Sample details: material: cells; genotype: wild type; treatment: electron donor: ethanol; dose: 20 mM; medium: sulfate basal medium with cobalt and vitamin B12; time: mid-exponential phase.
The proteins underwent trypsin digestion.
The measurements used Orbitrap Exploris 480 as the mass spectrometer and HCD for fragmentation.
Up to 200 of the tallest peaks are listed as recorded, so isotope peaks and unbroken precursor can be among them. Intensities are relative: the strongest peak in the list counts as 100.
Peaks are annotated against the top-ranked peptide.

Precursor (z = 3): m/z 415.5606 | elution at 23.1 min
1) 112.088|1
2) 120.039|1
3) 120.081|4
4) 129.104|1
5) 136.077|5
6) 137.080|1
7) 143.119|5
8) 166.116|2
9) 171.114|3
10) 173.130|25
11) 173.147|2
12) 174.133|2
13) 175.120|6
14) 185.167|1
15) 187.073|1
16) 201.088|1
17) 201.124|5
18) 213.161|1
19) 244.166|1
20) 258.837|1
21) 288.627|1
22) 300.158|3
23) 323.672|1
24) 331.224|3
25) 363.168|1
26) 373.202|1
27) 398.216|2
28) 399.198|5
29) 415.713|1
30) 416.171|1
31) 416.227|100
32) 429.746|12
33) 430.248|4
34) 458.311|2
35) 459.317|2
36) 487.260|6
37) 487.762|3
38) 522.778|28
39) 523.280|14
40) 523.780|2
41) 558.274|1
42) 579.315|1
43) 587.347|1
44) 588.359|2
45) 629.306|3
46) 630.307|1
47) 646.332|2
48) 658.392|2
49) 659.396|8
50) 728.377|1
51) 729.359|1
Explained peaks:
175.120  y1
331.224  y2
166.116  y2++
646.332  y5
323.672  y5++
373.202  y6++
429.746  y7++
487.260  y8++
522.778  y9++
579.315  y10++
201.124  b2
558.274  y4-NH3
629.306  y5-NH3
728.377  y6-NH3
173.130  a2
244.166  a3
143.119  int. VA-CO
171.114  int. VA
185.167  int. LV-CO
187.073  int. AD
201.088  int. AE
213.161  int. LV
300.158  int. LAD
112.088  Imm-R-NH3
174.133  a2 iso1
430.248  y7++ iso1
487.762  y8++ iso1
523.280  y9++ iso1
523.780  y9++ iso2
630.307  y5-NH3 iso1
Potential peptides:
  SLADLVAEDRR (confidence 0.99)
Monoisotopic mass: 1243.6521 Da | Precursor error: +6.3 ppm | Intensity explained: 50% | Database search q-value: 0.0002 | Source protein: Rrf2 family transcriptional regulator (C3Y92_00770, A0A4P6HL96) | Observed mass: 1243.660 Da | Stretches of unproven order: A7-D9